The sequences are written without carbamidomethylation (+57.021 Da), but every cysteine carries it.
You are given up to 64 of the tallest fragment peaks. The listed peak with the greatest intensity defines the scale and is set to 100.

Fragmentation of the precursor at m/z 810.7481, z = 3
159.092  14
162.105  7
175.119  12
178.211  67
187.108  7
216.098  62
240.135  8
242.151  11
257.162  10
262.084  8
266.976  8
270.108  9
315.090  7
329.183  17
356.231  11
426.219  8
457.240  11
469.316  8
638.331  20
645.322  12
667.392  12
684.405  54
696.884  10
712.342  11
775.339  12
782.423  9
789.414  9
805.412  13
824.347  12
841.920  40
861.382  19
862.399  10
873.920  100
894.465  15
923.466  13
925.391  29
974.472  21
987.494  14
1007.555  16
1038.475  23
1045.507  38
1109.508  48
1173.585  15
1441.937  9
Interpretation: SQLQKVPPEWKALTDM[Oxidation]QQMR
Conf.: 0.65
Other candidates: SQLQKVPPEWKALTDMQQM[Oxidation]R (confidence 0.35)
Localization is not certain.
Precursor neutral mass: 2429.222 Da
Peak assignments, taking the likeliest candidate: 873.920 -> y14^2; 216.098 -> b2; 684.405 -> b6; 1109.508 -> y9; 841.920 -> y14-CH4SO^2; 1045.507 -> y9-CH4SO; 925.391 -> y7; 1038.475 -> y8; 974.472 -> y8-CH4SO; 638.331 -> int(PPEWK); 329.183 -> b3; 1007.555 -> b9; 159.092 -> immonium W; 987.494 -> y16^2; 923.466 -> y15^2; 824.347 -> y6; 175.119 -> y1; 457.240 -> b4; 242.151 -> int(QL); 712.342 -> y11^2; 356.231 -> int(QKV); 696.884 -> b12^2; 257.162 -> int(QK); 789.414 -> prec-CH4SO^3; 469.316 -> int(LQKV)

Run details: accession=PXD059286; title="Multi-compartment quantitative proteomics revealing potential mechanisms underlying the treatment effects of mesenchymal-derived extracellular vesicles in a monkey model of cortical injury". Species: Macaca mulatta. Sample conditions: material: depleted plasma; health: cortical injury of primary motor cortex; time: 14 days after injury (before second infusion). enzyme=trypsin. Fragmentation was carried out by HCD, with Orbitrap Fusion Lumos as the instrument.